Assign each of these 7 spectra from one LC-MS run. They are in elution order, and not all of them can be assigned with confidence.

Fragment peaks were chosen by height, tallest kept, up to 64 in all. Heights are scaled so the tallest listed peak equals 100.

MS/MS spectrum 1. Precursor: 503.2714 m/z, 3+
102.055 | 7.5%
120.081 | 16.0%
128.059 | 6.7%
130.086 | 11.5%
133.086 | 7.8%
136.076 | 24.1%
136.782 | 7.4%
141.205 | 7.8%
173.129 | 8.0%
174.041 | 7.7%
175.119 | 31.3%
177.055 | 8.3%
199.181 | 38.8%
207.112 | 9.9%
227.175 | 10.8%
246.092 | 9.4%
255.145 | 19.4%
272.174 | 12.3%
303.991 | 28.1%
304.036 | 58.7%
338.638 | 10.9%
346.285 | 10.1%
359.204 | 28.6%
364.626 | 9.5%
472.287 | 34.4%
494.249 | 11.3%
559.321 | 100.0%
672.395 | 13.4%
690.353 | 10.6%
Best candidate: ILYAMNELSLSPR at M+1
Reliability: very high
Next best: none
Ion assignments: 102.055 (imm(E)) | 136.076 (imm(Y)) | 175.119 (y1) | 199.181 (a2) | 227.175 (b2) | 246.092 (internal MN) | 255.145 (y2-NH3) | 272.174 (y2) | 359.204 (y3) | 472.287 (y4) | 559.321 (y5)

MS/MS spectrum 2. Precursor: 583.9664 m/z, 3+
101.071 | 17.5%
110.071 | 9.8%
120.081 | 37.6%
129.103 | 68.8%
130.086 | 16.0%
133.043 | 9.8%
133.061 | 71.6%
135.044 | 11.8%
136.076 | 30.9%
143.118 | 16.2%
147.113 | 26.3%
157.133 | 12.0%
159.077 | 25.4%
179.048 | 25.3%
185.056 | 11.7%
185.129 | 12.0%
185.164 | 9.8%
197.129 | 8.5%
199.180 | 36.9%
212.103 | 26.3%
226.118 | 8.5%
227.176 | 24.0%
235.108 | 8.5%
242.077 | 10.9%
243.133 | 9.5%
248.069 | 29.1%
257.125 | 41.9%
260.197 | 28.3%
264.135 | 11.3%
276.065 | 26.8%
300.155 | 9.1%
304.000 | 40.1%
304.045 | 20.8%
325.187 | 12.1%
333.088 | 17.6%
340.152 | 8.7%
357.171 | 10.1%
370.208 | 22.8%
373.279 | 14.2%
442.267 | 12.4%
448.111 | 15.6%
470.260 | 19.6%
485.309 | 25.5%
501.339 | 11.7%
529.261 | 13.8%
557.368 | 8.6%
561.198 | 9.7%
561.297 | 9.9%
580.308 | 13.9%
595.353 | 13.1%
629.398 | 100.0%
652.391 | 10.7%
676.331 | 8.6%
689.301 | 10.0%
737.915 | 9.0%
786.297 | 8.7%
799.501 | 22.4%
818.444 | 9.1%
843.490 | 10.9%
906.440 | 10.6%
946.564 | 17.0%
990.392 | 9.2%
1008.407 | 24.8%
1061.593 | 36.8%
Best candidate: N(deam)C(cam)GDIKDFGIGAQILK
Reliability: very high
Next best: none
Ion assignments: 101.071 (imm(Q)) | 120.081 (imm(F)) | 129.103 (y1-H2O) | 130.086 (y1-NH3) | 133.043 (imm(C(cam))) | 147.113 (y1) | 248.069 (a2) | 257.125 (internal GAQ) | 260.197 (y2) | 276.065 (b2) | 333.088 (b3) | 370.208 (internal IGAQ) | 373.279 (y3) | 448.111 (b4) | 501.339 (y4) | 561.198 (b5) | 595.353 (y11++) | 629.398 (y6) | 689.301 (b6) | 737.915 (y14++) | 786.297 (b7-H2O) | 799.501 (y8) | 946.564 (y9) | 990.392 (b9-H2O) | 1008.407 (b9) | 1061.593 (y10)

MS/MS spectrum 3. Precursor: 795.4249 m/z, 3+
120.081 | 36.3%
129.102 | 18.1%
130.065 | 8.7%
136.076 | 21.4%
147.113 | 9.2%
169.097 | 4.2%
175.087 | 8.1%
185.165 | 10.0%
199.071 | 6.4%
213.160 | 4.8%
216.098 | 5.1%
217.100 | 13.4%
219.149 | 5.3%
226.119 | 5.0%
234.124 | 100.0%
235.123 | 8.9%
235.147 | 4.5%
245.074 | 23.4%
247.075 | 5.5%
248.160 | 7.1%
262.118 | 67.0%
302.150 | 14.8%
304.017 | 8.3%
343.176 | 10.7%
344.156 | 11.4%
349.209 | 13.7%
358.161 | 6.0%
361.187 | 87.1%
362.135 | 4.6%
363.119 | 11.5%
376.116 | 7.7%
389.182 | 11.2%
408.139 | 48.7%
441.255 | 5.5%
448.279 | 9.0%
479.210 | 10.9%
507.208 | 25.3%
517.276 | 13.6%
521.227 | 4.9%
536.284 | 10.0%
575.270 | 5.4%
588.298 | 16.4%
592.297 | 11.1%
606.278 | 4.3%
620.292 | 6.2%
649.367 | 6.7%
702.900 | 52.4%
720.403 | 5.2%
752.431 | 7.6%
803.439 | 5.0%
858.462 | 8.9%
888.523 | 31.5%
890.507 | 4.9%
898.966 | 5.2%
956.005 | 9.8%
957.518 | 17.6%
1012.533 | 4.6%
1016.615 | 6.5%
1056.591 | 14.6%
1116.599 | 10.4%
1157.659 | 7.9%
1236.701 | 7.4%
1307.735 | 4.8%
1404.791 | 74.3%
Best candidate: NFVIN(deam)EYVPAGYKPMLVVTTK
Reliability: high
Next best: none
Ion assignments: 120.081 (imm(F)) | 129.102 (y1-H2O) | 136.076 (imm(Y)) | 147.113 (y1) | 169.097 (internal PA) | 185.165 (internal VI-CO) | 213.160 (internal VI) | 226.119 (internal PAG) | 234.124 (a2) | 245.074 (internal N(deam)E) | 248.160 (y2) | 262.118 (b2) | 343.176 (b3-H2O) | 344.156 (b3-NH3) | 349.209 (y3) | 358.161 (internal IN(deam)E) | 361.187 (b3) | 389.182 (internal PAGY) | 408.139 (internal N(deam)EY) | 441.255 (internal PMLV) | 448.279 (y4) | 507.208 (internal N(deam)EYV) | 517.276 (internal PAGYK) | 521.227 (internal IN(deam)EY) | 702.900 (y13++) | 752.431 (y14++) | 888.523 (y8) | 956.005 (y17++) | 1012.533 (y18++) | 1016.615 (y9) | 1236.701 (y11) | 1307.735 (y12) | 1404.791 (y13)

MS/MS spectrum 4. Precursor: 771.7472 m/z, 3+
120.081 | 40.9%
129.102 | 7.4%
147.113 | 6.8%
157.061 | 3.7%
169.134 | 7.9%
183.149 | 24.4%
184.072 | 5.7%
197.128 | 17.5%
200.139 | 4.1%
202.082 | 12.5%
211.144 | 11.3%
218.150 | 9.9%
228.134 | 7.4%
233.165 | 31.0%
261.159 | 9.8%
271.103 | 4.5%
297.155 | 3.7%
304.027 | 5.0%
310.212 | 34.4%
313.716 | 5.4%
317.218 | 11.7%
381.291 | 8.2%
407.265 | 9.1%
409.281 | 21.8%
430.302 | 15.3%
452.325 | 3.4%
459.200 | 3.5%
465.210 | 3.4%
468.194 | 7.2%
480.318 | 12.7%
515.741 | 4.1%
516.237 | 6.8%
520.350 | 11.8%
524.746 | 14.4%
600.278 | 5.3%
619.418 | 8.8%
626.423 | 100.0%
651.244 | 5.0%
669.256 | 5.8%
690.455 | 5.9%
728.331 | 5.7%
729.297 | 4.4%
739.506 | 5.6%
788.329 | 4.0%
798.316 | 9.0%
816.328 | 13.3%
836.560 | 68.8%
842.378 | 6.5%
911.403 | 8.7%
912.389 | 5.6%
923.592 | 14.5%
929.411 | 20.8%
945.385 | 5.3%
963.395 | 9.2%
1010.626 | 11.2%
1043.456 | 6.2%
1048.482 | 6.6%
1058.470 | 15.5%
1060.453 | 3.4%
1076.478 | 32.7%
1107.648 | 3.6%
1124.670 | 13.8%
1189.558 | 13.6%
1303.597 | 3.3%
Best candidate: IFN(deam)SHQNSFINSSPIPVLVAK
Reliability: high
Next best: none
Ion assignments: 120.081 (imm(F)) | 129.102 (y1-H2O) | 147.113 (y1) | 169.134 (internal PV-CO) | 183.149 (internal PI-CO) | 184.072 (internal NS-H2O) | 197.128 (internal PV) | 200.139 (y2-H2O) | 202.082 (internal NS) | 211.144 (internal PI) | 218.150 (y2) | 228.134 (internal IN) | 233.165 (a2) | 261.159 (b2) | 310.212 (internal IPV) | 313.716 (y6++) | 317.218 (y3) | 407.265 (internal PIPV) | 409.281 (internal PVLV) | 430.302 (y4) | 465.210 (b8++) | 480.318 (internal PVLVA) | 520.350 (internal PIPVL) | 600.278 (b5) | 619.418 (internal PIPVLV) | 626.423 (y6) | 728.331 (b6) | 739.506 (y7) | 836.560 (y8) | 842.378 (b7) | 911.403 (b8-H2O) | 912.389 (b8-NH3) | 923.592 (y9) | 929.411 (b8) | 1010.626 (y10) | 1048.482 (a9) | 1058.470 (b9-H2O) | 1076.478 (b9) | 1107.648 (y11-NH3) | 1124.670 (y11) | 1189.558 (b10) | 1303.597 (b11)

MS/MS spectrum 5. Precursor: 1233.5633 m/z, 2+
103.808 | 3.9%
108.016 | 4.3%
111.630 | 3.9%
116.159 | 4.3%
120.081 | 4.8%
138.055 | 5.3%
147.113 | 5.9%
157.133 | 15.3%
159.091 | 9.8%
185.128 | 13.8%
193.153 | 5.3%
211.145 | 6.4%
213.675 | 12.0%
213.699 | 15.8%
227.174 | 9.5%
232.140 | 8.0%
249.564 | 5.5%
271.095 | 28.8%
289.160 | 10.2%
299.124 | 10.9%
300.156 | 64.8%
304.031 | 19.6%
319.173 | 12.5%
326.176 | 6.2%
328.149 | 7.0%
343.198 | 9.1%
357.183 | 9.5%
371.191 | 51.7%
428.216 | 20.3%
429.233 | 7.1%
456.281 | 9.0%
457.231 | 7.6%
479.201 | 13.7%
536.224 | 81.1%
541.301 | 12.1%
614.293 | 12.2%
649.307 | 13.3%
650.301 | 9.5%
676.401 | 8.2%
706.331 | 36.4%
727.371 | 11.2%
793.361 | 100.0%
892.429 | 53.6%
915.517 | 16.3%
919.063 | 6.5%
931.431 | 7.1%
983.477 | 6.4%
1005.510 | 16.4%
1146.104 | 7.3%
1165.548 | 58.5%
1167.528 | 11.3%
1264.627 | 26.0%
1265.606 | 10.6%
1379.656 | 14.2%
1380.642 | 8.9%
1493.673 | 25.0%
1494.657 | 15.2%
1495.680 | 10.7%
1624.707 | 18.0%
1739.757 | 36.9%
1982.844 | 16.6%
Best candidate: AIDALGWN(deam)MNDVC(cam)IVSGIGC(cam)SGR
Reliability: moderate
Next best: AIDALGWNMN(deam)DVC(cam)IVSGIGC(cam)SGR [very low]
Ion assignments (best match): 157.133 (a2) | 159.091 (imm(W)) | 185.128 (b2) | 232.140 (y2) | 300.156 (b3) | 319.173 (y3) | 343.198 (a4) | 371.191 (b4) | 479.201 (y4) | 536.224 (y5) | 541.301 (b6) | 649.307 (y6) | 706.331 (y7) | 727.371 (b7) | 793.361 (y8) | 892.429 (y9) | 1005.510 (y10) | 1165.548 (y11) | 1264.627 (y12) | 1379.656 (y13) | 1493.673 (y14) | 1624.707 (y15) | 1739.757 (y16) | 1982.844 (y18)

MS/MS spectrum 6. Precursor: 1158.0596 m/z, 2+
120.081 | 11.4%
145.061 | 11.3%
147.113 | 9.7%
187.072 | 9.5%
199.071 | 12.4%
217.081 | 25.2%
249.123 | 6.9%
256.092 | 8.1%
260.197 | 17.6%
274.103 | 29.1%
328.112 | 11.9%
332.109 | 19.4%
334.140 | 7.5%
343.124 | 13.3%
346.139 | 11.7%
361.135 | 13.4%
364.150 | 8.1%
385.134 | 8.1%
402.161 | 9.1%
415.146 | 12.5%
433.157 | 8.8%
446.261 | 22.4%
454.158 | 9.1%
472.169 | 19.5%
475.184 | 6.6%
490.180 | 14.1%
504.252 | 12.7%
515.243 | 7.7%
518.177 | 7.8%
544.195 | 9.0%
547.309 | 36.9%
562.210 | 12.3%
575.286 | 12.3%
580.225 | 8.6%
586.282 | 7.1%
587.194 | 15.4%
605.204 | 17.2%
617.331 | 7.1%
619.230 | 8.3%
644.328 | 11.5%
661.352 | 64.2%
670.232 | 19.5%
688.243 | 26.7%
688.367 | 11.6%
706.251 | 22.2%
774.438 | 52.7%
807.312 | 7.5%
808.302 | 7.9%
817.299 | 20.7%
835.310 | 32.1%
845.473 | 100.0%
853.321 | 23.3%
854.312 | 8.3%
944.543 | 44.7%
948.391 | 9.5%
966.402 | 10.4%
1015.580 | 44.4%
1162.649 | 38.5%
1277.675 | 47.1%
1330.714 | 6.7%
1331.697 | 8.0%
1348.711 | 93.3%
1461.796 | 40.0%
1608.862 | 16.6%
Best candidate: SGESEDTFIADFAVALNTGEIK at M+1
Reliability: very high
Next best: none
Ion assignments: 120.081 (imm(F)) | 145.061 (b2) | 147.113 (y1) | 187.072 (internal GE) | 199.071 (internal ES-H2O) | 217.081 (internal ES) | 249.123 (internal TF) | 256.092 (b3-H2O) | 260.197 (y2) | 274.103 (b3) | 332.109 (internal SED) | 334.140 (internal ADF) | 343.124 (b4-H2O) | 346.139 (internal DTF-H2O) | 361.135 (b4) | 364.150 (internal DTF) | 402.161 (internal NTGE) | 433.157 (internal SEDT) | 446.261 (y4) | 472.169 (b5-H2O) | 490.180 (b5) | 547.309 (y5) | 587.194 (b6-H2O) | 605.204 (b6) | 644.328 (y6-NH3) | 661.352 (y6) | 688.243 (b7-H2O) | 706.251 (b7) | 774.438 (y7) | 835.310 (b8-H2O) | 845.473 (y8) | 853.321 (b8) | 944.543 (y9) | 948.391 (b9-H2O) | 966.402 (b9) | 1015.580 (y10) | 1162.649 (y11) | 1277.675 (y12) | 1331.697 (y13-NH3) | 1348.711 (y13) | 1461.796 (y14) | 1608.862 (y15)

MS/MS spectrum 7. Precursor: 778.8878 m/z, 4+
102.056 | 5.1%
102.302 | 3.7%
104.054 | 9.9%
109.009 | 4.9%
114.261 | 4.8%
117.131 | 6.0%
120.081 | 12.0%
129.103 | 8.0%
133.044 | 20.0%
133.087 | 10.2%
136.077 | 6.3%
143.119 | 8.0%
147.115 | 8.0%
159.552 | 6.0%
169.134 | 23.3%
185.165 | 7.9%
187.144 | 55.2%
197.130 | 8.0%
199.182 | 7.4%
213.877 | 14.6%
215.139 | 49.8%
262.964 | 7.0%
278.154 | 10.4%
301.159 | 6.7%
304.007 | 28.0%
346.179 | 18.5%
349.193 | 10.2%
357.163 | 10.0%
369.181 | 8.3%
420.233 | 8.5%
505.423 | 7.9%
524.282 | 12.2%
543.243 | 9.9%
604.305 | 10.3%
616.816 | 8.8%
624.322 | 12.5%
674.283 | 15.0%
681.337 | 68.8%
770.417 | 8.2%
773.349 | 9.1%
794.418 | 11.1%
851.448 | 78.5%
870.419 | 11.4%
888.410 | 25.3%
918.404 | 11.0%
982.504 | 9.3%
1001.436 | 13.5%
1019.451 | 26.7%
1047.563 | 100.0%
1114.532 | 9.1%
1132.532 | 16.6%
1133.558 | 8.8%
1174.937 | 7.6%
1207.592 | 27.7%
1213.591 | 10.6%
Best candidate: TIMLN(deam)GADAMLVIGSESSIC(cam)PVGIGGFAAMK at M+1
Reliability: high
Next best: none
Ion assignments: 102.056 (imm(E)) | 104.054 (imm(M)) | 120.081 (imm(F)) | 129.103 (y1-H2O) | 133.044 (imm(C(cam))) | 147.115 (y1) | 187.144 (a2) | 197.130 (b2-H2O) | 215.139 (b2) | 278.154 (y2) | 346.179 (b3) | 349.193 (y3) | 420.233 (y4) | 524.282 (y11++) | 604.305 (y12++) | 624.322 (y6) | 681.337 (y7) | 794.418 (y8) | 851.448 (y9) | 870.419 (b9-H2O) | 888.410 (b9) | 1001.436 (b10-H2O) | 1019.451 (b10) | 1047.563 (y11) | 1114.532 (b11-H2O) | 1132.532 (b11) | 1207.592 (y12) | 1213.591 (b12-H2O)

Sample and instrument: Taxonomy: Helicobacter cinaedi CCUG 18818 = ATCC BAA-847. Experimental condition: strain: ATCC BAA-847. The digesting enzyme was trypsin. Data acquired on Q Exactive HF.